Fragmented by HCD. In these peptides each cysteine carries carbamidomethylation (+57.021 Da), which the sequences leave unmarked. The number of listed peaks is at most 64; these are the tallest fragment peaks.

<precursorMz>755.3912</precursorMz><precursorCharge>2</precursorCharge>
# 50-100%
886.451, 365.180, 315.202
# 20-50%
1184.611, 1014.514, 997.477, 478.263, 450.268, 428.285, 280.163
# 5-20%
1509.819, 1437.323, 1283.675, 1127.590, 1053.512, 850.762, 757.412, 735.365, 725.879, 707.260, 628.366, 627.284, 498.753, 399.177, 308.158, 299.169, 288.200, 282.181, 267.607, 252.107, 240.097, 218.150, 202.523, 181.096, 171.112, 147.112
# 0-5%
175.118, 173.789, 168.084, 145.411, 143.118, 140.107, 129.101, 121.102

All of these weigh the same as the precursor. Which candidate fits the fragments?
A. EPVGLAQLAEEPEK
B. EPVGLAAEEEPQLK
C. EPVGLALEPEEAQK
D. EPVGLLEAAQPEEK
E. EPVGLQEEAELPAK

E - EPVGLQEEAELPAK.

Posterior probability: 0.99
Labelled peaks: y1-H2O (129.10) | internal GL-CO (143.12) | y1 (147.11) | internal GL (171.11) | y2 (218.15) | internal LPA (282.18) | internal GLQ (299.17) | b3-H2O (308.16) | y3 (315.20) | b4-H2O (365.18) | y4 (428.29) | b5-H2O (478.26) | y9-H2O²⁺ (498.75) | y6 (628.37) | b7-H2O (735.37) | y7 (757.41) | y8 (886.45) | y9-NH3 (997.48) | y9 (1014.51) | y10 (1127.59) | y11 (1184.61) | y12 (1283.68)